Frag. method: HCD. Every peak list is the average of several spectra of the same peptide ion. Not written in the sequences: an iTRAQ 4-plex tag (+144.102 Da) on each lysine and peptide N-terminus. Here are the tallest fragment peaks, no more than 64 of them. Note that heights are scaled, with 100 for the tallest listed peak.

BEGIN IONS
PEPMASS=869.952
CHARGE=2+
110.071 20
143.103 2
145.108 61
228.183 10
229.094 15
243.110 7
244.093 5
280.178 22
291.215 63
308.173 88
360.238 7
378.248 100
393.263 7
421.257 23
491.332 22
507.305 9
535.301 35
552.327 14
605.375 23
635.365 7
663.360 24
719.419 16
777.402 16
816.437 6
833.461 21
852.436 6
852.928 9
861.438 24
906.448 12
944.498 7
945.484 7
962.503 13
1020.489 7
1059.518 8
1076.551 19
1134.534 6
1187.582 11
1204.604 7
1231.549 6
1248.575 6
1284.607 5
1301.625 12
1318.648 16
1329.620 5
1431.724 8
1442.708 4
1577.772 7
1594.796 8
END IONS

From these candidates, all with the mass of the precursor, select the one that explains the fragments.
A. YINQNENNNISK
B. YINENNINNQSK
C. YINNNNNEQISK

A fits best.

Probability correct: 99%
Ion assignments:
m/z 291.22: y1+
m/z 378.25: y2+
m/z 491.33: y3+
m/z 605.38: y4+
m/z 719.42: y5+
m/z 833.46: y6+
m/z 962.50: y7+
m/z 1076.55: y8+
m/z 1204.60: y9+
m/z 1318.65: y10+
m/z 1431.72: y11+
m/z 308.17: b1+
m/z 421.26: b2+
m/z 535.30: b3+
m/z 663.36: b4+
m/z 777.40: b5+
m/z 906.45: b6+
m/z 1020.49: b7+
m/z 1134.53: b8+
m/z 1248.58: b9+
m/z 360.24: y2-H2O+
m/z 816.44: y6-NH3+
m/z 944.50: y7-H2O+
m/z 945.48: y7-NH3+
m/z 1059.52: y8-NH3+
m/z 1187.58: y9-NH3+
m/z 1301.63: y10-NH3+
m/z 1231.55: b9-NH3+
m/z 280.18: a1+
m/z 393.26: a2+
m/z 507.31: a3+
m/z 635.37: a4+
m/z 861.44: precursor-NH3++
m/z 229.09: internal NN
m/z 243.11: internal NQ
m/z 244.09: internal NE
m/z 145.11: tag ion